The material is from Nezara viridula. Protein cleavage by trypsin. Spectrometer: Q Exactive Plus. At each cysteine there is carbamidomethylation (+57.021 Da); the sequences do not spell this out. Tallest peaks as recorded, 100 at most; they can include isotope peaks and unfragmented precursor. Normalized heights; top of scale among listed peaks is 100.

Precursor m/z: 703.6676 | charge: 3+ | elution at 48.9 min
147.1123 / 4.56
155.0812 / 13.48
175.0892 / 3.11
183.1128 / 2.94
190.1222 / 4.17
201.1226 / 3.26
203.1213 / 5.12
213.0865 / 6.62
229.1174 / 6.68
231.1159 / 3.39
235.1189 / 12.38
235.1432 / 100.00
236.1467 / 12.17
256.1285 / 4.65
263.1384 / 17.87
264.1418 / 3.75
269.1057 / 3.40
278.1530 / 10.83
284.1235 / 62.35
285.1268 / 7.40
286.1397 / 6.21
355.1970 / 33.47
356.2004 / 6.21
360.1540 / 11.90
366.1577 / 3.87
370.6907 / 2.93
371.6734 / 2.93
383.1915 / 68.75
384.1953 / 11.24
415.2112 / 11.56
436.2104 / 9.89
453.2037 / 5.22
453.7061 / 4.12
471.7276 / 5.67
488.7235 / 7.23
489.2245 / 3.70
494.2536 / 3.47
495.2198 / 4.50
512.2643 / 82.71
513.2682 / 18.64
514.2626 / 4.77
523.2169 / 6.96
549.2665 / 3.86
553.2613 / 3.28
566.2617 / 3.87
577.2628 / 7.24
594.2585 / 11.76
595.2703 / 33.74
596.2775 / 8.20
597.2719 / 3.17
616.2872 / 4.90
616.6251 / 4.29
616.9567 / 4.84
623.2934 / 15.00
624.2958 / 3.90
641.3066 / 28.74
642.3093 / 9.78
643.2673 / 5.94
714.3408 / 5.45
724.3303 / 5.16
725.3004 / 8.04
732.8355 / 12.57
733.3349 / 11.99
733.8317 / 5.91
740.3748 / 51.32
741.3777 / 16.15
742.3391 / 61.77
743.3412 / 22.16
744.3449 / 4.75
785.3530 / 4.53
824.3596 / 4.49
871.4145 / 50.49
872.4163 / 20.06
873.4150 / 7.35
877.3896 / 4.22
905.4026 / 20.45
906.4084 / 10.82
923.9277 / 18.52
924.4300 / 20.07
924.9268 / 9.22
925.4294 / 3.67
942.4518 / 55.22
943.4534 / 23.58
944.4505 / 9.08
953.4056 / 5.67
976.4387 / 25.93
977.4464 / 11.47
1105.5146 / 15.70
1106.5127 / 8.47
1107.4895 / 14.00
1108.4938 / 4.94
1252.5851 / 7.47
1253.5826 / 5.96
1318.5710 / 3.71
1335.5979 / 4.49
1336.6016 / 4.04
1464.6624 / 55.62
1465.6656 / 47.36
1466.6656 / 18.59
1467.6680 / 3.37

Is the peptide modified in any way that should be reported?
No, none to report.

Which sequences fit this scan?
YVPGEVPDFYAMVEPHMK 99%

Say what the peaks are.
235.14: a(2)
512.26: y(4)
383.19: int VPGE
284.12: int PGE
1464.66: y(12)
942.45: y(8)
740.37: y(6)
871.41: y(7)
1465.67: y(12) M+1
595.27: int PGEVPD
641.31: y(5)
943.45: y(8) M+1
924.43: y(16)++ M+1
872.42: y(7) M+1
513.27: y(4) M+1
1466.67: y(12) M+2
923.93: y(16)++
263.14: b(2)
741.38: y(6) M+1
1105.51: y(9)
623.29: y(5)-H2O
155.08: int PG
732.84: y(12)++
235.12: int PH
236.15: a(2) M+1
733.33: y(12)++ M+1
360.15: int PDF
594.26: int PDFYA
415.21: y(3)
384.20: int VPGE M+1
278.15: y(2)
436.21: y(7)++
642.31: y(5) M+1
924.93: y(16)++ M+2
944.45: y(8) M+2
1106.51: y(9) M+1
596.28: int PGEVPD M+1
1252.59: y(10)
285.13: int PGE M+1
873.42: y(7) M+2
523.22: int PDFY
229.12: int EV
213.09: int PD
286.14: int GEV
1253.58: y(10) M+1
733.83: y(12)++ M+2
471.73: y(8)++
203.12: int MV-CO
616.29: y(16)+++
616.96: y(16)+++ M+2
147.11: y(1)
616.63: y(16)+++ M+1
624.30: y(5)-H2O M+1
366.16: int PHM
264.14: b(2) M+1
925.43: y(16)++ M+3
494.25: y(4)-H2O
269.11: int HM
231.12: int MV
1467.67: y(12) M+3
553.26: y(9)++
201.12: int EV-CO
370.69: y(6)++